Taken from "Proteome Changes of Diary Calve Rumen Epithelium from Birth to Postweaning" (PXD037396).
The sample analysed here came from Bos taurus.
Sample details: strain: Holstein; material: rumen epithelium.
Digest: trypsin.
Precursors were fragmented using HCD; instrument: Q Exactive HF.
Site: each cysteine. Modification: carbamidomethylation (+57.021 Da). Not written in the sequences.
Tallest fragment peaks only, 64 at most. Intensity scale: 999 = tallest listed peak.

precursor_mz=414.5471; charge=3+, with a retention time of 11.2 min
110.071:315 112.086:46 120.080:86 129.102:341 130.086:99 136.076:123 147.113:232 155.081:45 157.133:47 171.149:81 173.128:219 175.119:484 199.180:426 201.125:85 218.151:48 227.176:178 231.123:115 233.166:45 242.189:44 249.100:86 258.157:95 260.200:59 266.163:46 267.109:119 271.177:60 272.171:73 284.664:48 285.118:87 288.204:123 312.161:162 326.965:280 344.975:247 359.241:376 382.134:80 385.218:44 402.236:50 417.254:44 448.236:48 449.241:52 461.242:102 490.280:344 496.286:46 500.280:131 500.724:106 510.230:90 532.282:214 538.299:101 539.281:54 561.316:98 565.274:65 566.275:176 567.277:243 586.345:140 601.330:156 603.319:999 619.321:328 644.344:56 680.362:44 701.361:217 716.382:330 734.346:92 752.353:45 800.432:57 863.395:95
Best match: LKHEN(deam)EMALR (0.99)
Calculated monoisotopic mass: 1240.6234 Da; Error: -3.2 ppm; Share of listed intensity explained: 29%; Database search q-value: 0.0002; Protein: KRT15 protein (KRT15, Q17QL7); Residues: 191-200; Measured neutral mass: 1240.619 Da; Order not shown by the fragments: L1-K2
Matched peaks:
110.071 315 immonium H
112.086 46 immonium R-NH3
120.080 86 ?
129.102 341 ?
130.086 99 ?
136.076 123 ?
147.113 232 ?
155.081 45 ?
157.133 47 ?
171.149 81 ?
173.128 219 ?
175.119 484 y1+
199.180 426 ?
201.125 85 ?
218.151 48 ?
227.176 178 ?
231.123 115 ?
233.166 45 ?
242.189 44 b2+
249.100 86 ?
258.157 95 ?
260.200 59 ?
266.163 46 ?
267.109 119 ?
271.177 60 y2-NH3+
272.171 73 ?
284.664 48 ?
285.118 87 ?
288.204 123 y2+
312.161 162 b5++
326.965 280 ?
344.975 247 ?
359.241 376 y3+
382.134 80 internal HEN(deam)
385.218 44 ?
402.236 50 ?
417.254 44 ?
448.236 48 ?
449.241 52 ?
461.242 102 ?
490.280 344 y4+
496.286 46 ?
500.280 131 ?
500.724 106 y8++
510.230 90 internal KHEN(deam)
532.282 214 ?
538.299 101 ?
539.281 54 ?
561.316 98 ?
565.274 65 ?
566.275 176 ?
567.277 243 ?
586.345 140 ?
601.330 156 ?
603.319 999 ?
619.321 328 y5+
644.344 56 ?
680.362 44 ?
701.361 217 ?
716.382 330 ?
734.346 92 y6+
752.353 45 b6+
800.432 57 ?
863.395 95 y7+